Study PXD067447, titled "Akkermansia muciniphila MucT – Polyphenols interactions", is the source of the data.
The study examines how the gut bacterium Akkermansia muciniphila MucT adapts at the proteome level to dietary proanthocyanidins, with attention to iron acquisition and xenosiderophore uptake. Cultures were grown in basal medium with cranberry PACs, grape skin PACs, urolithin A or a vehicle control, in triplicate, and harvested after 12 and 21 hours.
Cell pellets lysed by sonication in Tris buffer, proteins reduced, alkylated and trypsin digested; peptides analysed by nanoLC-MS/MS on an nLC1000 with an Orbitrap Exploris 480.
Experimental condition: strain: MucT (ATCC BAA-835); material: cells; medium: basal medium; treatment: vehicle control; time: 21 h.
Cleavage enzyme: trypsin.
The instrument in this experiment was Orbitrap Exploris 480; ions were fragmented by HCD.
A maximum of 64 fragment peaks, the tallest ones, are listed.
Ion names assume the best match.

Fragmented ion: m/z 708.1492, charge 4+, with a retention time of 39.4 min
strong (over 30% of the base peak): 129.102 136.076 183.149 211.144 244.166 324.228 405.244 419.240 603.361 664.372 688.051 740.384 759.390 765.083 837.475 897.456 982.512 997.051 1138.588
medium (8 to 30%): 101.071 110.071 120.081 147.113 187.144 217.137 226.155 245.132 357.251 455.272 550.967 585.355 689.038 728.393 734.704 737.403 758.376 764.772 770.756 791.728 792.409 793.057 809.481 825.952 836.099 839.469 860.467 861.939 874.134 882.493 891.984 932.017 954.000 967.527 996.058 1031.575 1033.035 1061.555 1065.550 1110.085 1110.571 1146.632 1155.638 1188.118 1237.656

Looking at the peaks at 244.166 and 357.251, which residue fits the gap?
The gap equals 113.085 and corresponds to leucine or isoleucine (L/I), which has a residue mass of 113.084.

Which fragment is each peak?
244.166 = y2, 183.149 = PI-CO internal, 136.076 = immonium Y, 211.144 = PI internal, 837.475 = b7, 997.051 = y17^2+, 129.102 = y1-H2O, 419.240 = b7^2+, 688.051 = b18^3+, 664.372 = b17^3+, 603.361 = b5, 120.081 = immonium F, 147.113 = y1, 1146.632 = b20-H2O^2+, 110.071 = immonium H, 891.984 = y15^2+, 1031.575 = b18^2+, 226.155 = y2-H2O, 770.756 = b20^3+, 839.469 = y7, 585.355 = b5-H2O, 550.967 = b14^3+, 996.058 = b17^2+, 932.017 = b16^2+, 967.527 = y8, 882.493 = b15^2+, 809.481 = a7, 101.071 = immonium Q, 1155.638 = b20^2+, 825.952 = b14^2+, 357.251 = y3

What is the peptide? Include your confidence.
IRFVSPHPIGFRQDLVQAFTYLPK
Probability: 0.99

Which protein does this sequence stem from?
tRNA-2-methylthio-N(6)-dimethylallyladenosine synthase (miaB, B2UQE7), residues 248 to 271.